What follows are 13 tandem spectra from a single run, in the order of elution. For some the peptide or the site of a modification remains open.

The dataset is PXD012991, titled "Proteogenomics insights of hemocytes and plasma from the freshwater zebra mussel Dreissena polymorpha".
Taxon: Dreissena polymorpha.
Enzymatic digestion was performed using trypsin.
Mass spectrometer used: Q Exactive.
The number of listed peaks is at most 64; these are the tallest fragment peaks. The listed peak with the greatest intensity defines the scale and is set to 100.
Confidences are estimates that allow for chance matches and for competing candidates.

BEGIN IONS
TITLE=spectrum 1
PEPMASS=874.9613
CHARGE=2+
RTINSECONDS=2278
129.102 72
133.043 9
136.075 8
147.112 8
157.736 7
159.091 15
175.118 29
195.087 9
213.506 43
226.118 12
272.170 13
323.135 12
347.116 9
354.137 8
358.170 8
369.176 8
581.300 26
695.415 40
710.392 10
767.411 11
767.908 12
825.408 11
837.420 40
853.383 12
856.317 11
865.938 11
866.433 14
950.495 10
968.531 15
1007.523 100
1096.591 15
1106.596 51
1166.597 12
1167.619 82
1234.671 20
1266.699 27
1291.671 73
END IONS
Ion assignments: 175.12 [y1], 272.17 [y2], 695.42 [y6], 968.53 [y8], 1096.59 [y9], 1167.62 [y10], 1266.70 [y11], 581.30 [b5], 354.14 [internal SEH], 133.04 [immonium C(cam)]
Candidate: KSEHVAQC(cam)IPLNVPR selected as M+1
ID confidence: highly likely, 90%
Molecular formula: C75H126N24O22S; Protein's organism: Dreissena polymorpha; Measured neutral mass: 1747.908 Da (M+1 peak)

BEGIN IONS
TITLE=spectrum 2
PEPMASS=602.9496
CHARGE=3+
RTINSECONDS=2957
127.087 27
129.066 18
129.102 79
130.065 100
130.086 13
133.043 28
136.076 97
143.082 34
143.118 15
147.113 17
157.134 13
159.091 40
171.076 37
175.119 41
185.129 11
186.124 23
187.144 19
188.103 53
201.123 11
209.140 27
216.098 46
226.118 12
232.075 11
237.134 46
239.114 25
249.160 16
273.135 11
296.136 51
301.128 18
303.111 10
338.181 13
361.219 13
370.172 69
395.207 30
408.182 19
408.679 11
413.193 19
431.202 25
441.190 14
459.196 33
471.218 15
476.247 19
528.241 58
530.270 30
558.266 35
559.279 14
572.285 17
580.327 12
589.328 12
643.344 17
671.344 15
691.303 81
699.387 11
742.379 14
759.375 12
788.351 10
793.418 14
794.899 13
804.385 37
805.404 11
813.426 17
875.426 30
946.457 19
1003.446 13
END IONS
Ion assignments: 370.17 [y3], 471.22 [y4], 528.24 [y5], 691.30 [y6], 804.39 [y7], 875.43 [y8], 946.46 [y9], 216.10 [b2], 1003.45 [b9], 188.10 [a2], 296.14 [internal GTH], 303.11 [internal C(cam)AA], 338.18 [internal THV], 395.21 [internal GTHV], 459.20 [internal YGTH], 133.04 [immonium C(cam)], 136.08 [immonium Y], 159.09 [immonium W]
Candidate: NTGKNWC(cam)AALYGTHVD
ID confidence: almost certain, 99%
Molecular formula: C78H115N23O25S; Protein's organism: Dreissena polymorpha; Measured neutral mass: 1805.827 Da

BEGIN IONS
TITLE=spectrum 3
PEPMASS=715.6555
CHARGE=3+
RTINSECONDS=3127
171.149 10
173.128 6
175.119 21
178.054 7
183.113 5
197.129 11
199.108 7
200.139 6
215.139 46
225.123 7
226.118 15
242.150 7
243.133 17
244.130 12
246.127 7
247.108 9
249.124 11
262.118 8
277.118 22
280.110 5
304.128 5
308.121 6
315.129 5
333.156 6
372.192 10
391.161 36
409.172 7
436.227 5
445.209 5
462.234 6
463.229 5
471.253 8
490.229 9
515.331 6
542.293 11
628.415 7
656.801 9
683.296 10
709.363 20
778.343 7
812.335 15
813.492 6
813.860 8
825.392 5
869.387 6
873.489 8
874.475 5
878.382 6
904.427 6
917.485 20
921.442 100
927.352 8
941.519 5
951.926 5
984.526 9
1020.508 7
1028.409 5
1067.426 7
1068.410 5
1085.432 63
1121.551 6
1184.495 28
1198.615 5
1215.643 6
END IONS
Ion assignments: 175.12 [y1], 436.23 [y3], 683.30 [y5], 812.34 [y6], 1028.41 [y8], 1085.43 [y9], 1184.50 [y10], 656.80 [y11++], 778.34 [y14++], 813.86 [y15++], 878.38 [y16++], 951.93 [y17++], 243.13 [b2], 1067.43 [y9-H2O], 1068.41 [y9-NH3], 225.12 [b2-H2O], 372.19 [b3-H2O], 215.14 [a2], 315.13 [internal AGAN(deam)]
Candidate: ELFEAGAN(deam)KVGTDESC(cam)FNR
ID confidence: highly likely, 95%
Molecular formula: C90H137N25O34S; Protein's organism: Dreissena polymorpha; Measured neutral mass: 2143.945 Da

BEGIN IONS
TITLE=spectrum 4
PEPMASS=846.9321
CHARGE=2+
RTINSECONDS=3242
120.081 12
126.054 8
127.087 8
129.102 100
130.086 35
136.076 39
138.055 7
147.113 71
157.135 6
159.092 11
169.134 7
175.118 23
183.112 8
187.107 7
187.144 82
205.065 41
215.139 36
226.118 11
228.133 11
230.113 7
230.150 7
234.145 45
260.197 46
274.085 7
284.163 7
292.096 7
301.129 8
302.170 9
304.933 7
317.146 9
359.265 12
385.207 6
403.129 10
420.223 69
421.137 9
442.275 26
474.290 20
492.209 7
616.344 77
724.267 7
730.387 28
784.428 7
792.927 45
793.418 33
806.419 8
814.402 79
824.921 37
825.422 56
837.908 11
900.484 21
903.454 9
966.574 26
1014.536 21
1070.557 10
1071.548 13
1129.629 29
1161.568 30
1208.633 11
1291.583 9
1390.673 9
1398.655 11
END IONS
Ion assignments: 147.11 [y1], 234.15 [y2], 420.22 [y3], 616.34 [y5], 730.39 [y6], 900.48 [y8], 1014.54 [y9], 1161.57 [y10], 1390.67 [y12], 215.14 [b2], 302.17 [b3], 129.10 [y1-H2O], 130.09 [y1-NH3], 284.16 [b3-H2O], 385.21 [b4-H2O], 1208.63 [b12-CH4SO], 187.14 [a2], 837.91 [precursor-NH3++], 317.15 [internal STQ], 159.09 [immonium W]
Candidate: TLSTQM(ox)NGLNPVWSK selected as M+1
ID confidence: almost certain, 99%
Molecular formula: C73H118N20O24S; Measured neutral mass: 1691.850 Da (M+1 peak)

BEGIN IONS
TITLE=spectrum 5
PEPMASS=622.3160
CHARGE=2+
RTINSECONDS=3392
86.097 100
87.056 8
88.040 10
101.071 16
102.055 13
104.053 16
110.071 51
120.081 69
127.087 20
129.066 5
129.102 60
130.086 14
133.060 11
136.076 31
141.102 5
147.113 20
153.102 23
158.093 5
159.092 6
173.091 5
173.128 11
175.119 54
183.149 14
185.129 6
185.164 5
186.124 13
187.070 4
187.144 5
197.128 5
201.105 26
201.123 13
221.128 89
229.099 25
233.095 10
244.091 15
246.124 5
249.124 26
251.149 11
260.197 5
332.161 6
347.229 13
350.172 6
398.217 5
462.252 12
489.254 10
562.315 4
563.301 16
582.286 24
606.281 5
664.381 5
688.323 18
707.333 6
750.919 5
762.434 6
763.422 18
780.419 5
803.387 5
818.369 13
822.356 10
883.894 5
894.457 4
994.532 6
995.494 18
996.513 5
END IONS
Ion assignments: 147.11 [y1], 260.20 [y2], 347.23 [y3], 462.25 [y4], 563.30 [y5], 763.42 [y7], 894.46 [y8], 995.49 [y9], 249.12 [b2], 350.17 [b3], 129.10 [y1-H2O], 130.09 [y1-NH3], 489.25 [y9-H2O++], 332.16 [b3-H2O], 221.13 [a2], 173.13 [internal TV-CO], 201.12 [internal TV], 233.10 [internal TM], 86.10 [immonium L/I], 104.05 [immonium M], 120.08 [immonium F]
Candidate: TFTMTVTN(deam)SLK
ID confidence: almost certain, 99%
Molecular formula: C54H90N12O19S; Protein's organism: Dreissena polymorpha; Measured neutral mass: 1242.617 Da

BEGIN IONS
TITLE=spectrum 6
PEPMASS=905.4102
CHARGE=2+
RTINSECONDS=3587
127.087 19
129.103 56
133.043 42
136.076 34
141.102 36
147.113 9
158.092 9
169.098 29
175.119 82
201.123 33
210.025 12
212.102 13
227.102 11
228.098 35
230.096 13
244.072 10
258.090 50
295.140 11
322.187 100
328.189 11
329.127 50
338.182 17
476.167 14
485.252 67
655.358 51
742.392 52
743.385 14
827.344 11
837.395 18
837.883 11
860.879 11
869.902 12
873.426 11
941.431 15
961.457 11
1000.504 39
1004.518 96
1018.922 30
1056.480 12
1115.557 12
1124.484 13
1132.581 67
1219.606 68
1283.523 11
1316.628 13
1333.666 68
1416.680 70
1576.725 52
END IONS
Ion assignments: 175.12 [y1], 338.18 [y2], 485.25 [y3], 655.36 [y5], 742.39 [y6], 1004.52 [y8], 1132.58 [y9], 1219.61 [y10], 1333.67 [y11], 169.10 [b2], 329.13 [b3], 476.17 [b4], 158.09 [y1-NH3], 1115.56 [y9-NH3], 1316.63 [y11-NH3], 1576.73 [y13-CH4SO], 860.88 [y14-NH3++], 141.10 [a2], 230.10 [internal PC(cam)-CO], 258.09 [internal PC(cam)], 133.04 [immonium C(cam)], 136.08 [immonium Y]
Candidate: APC(cam)M(ox)NSQVYSGIFYR selected as M+1
ID confidence: almost certain, 99%
Molecular formula: C79H117N21O24S2; Protein's organism: Dreissena polymorpha; Measured neutral mass: 1808.806 Da (M+1 peak)

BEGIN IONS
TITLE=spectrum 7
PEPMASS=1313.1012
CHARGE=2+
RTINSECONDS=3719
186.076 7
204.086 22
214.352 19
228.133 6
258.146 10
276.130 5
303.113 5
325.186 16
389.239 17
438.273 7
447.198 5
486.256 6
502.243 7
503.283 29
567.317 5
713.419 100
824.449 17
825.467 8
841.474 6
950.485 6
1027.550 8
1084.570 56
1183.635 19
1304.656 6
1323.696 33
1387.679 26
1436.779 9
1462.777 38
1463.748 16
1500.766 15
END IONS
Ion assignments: 389.24 [y3], 503.28 [y4], 713.42 [y6], 841.47 [y7], 1027.55 [y9], 1084.57 [y10], 1183.64 [y11], 1387.68 [y13], 1500.77 [y14], 276.13 [b2], 447.20 [b4], 258.15 [y2-H2O], 486.26 [y4-NH3], 824.45 [y7-NH3], 1323.70 [y13-CH4SO], 1436.78 [y14-CH4SO], 228.13 [internal LN], 303.11 [internal NGM], 325.19 [internal PLN], 438.27 [internal PLNL]
Candidate: FQNGMGC(cam)NSQLGM(ox)VGGEQPLNLEK selected as M+1
ID confidence: highly likely, 85%
Molecular formula: C108H174N32O38S3; Protein's organism: Dreissena polymorpha; Measured neutral mass: 2624.188 Da (M+1 peak)

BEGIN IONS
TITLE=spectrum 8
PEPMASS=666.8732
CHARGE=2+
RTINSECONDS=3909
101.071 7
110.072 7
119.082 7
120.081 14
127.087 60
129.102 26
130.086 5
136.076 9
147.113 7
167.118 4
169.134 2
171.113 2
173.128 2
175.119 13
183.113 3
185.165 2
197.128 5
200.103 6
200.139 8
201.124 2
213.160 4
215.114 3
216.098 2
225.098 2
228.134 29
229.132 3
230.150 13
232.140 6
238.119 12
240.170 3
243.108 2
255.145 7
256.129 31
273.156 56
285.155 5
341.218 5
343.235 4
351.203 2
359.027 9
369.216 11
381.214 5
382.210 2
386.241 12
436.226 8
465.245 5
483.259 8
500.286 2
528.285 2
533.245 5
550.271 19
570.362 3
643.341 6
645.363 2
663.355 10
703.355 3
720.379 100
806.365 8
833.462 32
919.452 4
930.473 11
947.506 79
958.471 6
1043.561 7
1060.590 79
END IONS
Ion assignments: 175.12 [y1], 232.14 [y2], 436.23 [y4], 550.27 [y5], 663.36 [y6], 720.38 [y7], 833.46 [y8], 947.51 [y9], 1060.59 [y10], 273.16 [b2], 386.24 [b3], 500.29 [b4], 215.11 [y2-NH3], 533.25 [y5-NH3], 703.36 [y7-NH3], 930.47 [y9-NH3], 1043.56 [y10-NH3], 255.15 [b2-H2O], 256.13 [b2-NH3], 369.22 [b3-NH3], 483.26 [b4-NH3], 171.11 [internal IG], 200.14 [internal IN-CO], 228.13 [internal IN], 285.16 [internal NIG], 341.22 [internal INI], 120.08 [immonium F]
Candidate: TK(carb)INIGINGFGR
ID confidence: highly likely, 85%
Molecular formula: C58H97N19O17; Protein's organism: Dreissena polymorpha; Measured neutral mass: 1331.732 Da

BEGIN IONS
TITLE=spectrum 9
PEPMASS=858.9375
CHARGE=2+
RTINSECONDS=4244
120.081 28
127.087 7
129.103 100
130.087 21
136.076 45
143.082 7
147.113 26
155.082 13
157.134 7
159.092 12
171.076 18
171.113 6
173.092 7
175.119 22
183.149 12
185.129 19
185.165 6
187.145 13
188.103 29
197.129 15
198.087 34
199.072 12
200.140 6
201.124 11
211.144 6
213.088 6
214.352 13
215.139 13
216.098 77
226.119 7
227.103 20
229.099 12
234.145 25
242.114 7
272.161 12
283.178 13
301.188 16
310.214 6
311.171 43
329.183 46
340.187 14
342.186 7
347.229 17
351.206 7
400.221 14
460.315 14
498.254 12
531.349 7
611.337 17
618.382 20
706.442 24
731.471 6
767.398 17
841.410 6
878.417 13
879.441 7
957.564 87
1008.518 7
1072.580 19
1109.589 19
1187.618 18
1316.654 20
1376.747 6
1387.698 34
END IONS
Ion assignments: 147.11 [y1], 234.15 [y2], 347.23 [y3], 460.32 [y4], 531.35 [y5], 618.38 [y6], 731.47 [y7], 957.56 [y9], 1072.58 [y10], 1187.62 [y11], 1316.65 [y12], 1387.70 [y13], 216.10 [b2], 329.18 [b3], 400.22 [b4], 129.10 [y1-H2O], 130.09 [y1-NH3], 198.09 [b2-H2O], 199.07 [b2-NH3], 311.17 [b3-H2O], 188.10 [a2], 301.19 [a3], 157.13 [internal LA-CO], 185.13 [internal LA], 187.15 [internal TL-CO], 197.13 [internal TL-H2O], 201.12 [internal LS], 213.09 [internal DP], 215.14 [internal TL], 227.10 [internal PE], 272.16 [internal LSA], 340.19 [internal PEL], 498.25 [internal PELSA], 611.34 [internal PELSAI]
Candidate: NTLAEDDPELSAIISK selected as M+1
ID confidence: almost certain, 99%
Molecular formula: C73H122N18O29; Protein's organism: Dreissena polymorpha; Measured neutral mass: 1715.860 Da (M+1 peak)

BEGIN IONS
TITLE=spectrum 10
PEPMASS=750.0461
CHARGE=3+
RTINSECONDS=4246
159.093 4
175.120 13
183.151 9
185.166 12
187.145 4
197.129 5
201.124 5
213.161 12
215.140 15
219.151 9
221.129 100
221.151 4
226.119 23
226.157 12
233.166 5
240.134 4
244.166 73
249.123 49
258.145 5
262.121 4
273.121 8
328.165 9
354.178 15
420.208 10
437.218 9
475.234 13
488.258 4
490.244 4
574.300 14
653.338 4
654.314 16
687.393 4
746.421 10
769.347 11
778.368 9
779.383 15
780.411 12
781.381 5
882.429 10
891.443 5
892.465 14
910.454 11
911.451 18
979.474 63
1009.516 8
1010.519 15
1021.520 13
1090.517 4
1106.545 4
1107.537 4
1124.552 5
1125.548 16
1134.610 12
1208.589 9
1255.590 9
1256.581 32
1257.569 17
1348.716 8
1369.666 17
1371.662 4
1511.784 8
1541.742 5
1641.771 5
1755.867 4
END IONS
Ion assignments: 244.17 [y2], 779.38 [y6], 892.47 [y7], 1021.52 [y8], 1134.61 [y9], 1348.72 [y11], 1511.78 [y12], 249.12 [b2], 226.16 [y2-H2O], 1208.59 [b11-NH3], 221.13 [a2], 273.12 [internal SGQ]
Candidate: TFITSGQYDVIEIEKYDPK selected as M+2
ID confidence: highly likely, 85%
Molecular formula: C103H156N22O34; Measured neutral mass: 2247.116 Da (M+2 peak)

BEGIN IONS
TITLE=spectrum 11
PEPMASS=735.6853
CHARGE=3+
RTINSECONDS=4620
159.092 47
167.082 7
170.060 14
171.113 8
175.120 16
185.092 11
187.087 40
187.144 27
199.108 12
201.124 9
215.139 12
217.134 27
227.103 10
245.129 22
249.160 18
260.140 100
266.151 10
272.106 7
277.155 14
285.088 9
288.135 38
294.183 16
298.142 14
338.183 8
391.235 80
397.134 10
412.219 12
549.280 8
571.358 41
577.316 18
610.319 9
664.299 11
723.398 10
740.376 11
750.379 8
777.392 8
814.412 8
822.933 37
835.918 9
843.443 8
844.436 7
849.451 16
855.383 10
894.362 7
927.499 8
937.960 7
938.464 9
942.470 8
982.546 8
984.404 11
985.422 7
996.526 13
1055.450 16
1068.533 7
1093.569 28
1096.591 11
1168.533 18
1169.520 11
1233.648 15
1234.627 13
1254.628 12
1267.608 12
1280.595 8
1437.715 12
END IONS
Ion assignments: no assignments
Candidate: no confident match
Measured neutral mass: 2204.034 Da

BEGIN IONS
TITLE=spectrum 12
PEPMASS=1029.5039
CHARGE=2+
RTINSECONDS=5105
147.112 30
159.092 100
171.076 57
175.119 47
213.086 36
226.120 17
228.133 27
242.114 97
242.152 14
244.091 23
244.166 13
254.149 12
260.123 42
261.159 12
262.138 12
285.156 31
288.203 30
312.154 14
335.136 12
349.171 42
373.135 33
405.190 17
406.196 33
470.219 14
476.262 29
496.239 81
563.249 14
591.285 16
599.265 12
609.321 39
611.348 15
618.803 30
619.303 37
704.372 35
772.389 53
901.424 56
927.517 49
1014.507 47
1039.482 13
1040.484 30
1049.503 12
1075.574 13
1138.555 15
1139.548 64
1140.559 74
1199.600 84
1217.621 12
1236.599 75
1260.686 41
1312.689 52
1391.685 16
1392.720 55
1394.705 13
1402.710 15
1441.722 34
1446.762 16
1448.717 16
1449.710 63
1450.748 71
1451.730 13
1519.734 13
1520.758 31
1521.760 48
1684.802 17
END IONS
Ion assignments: 147.11 [y1], 262.14 [y2], 349.17 [y3], 496.24 [y4], 609.32 [y5], 772.39 [y6], 901.42 [y7], 1014.51 [y8], 1199.60 [y10], 1312.69 [y11], 1441.72 [y12], 1684.80 [y14], 260.12 [b3], 591.29 [y10-H2O++], 171.08 [b2-H2O], 242.11 [b3-H2O], 470.22 [b5-NH3], 599.27 [b6-NH3], 1138.56 [b11-H2O], 1139.55 [b11-NH3], 228.13 [internal LN], 244.09 [internal NE], 261.16 [internal IF], 373.14 [internal NEE], 406.20 [internal IEY], 1140.56 [b11-NH3 isotope]
Candidate: STALNEELGQIEYIFSDK selected as M+1
ID confidence: highly likely, 90%
Next best: STALN(deam)EELGQIEYIFSDK (less likely, 5%)
The extra dalton could be deamidation or an isotope peak.
Molecular formula: C91H141N21O33; Protein's organism: Dreissena polymorpha; Measured neutral mass: 2056.993 Da (M+1 peak)

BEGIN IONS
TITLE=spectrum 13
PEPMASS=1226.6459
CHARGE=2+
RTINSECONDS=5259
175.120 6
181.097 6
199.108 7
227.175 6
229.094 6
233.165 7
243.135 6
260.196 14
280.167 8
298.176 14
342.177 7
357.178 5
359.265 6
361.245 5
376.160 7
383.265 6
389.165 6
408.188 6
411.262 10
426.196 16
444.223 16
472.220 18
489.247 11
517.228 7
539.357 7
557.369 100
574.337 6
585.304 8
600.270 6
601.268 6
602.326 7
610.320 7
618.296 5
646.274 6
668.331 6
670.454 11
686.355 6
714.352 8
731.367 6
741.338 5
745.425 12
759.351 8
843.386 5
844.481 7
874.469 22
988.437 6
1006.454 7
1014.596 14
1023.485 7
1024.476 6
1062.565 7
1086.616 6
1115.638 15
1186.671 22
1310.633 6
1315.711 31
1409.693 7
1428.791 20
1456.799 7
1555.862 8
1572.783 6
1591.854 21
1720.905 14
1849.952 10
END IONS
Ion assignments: 260.20 [y2], 359.27 [y3], 557.37 [y5], 670.45 [y6], 1014.60 [y9], 1115.64 [y10], 1186.67 [y11], 1315.71 [y12], 1428.79 [y13], 1591.85 [y14], 1720.91 [y15], 1849.95 [y16], 489.25 [b5], 602.33 [b6], 731.37 [b7], 1023.49 [b9], 539.36 [y5-H2O], 472.22 [b5-NH3], 585.30 [b6-NH3], 714.35 [b7-NH3], 843.39 [b8-NH3], 1006.45 [b9-NH3], 233.17 [a2], 574.34 [a6], 181.10 [internal PT-H2O], 199.11 [internal PT], 229.09 [internal GGN], 243.14 [internal LE], 280.17 [internal PTV-H2O], 298.18 [internal PTV], 342.18 [internal GGNL], 357.18 [internal NLE], 376.16 [internal FGGN], 389.17 [internal EATS], 411.26 [internal IPTV]
Candidate: LFGGNLEEYIEATSQEIPTVIK selected as M+1
ID confidence: almost certain, 99%
Molecular formula: C111H175N25O37; Protein's organism: Dreissena polymorpha; Measured neutral mass: 2451.277 Da (M+1 peak)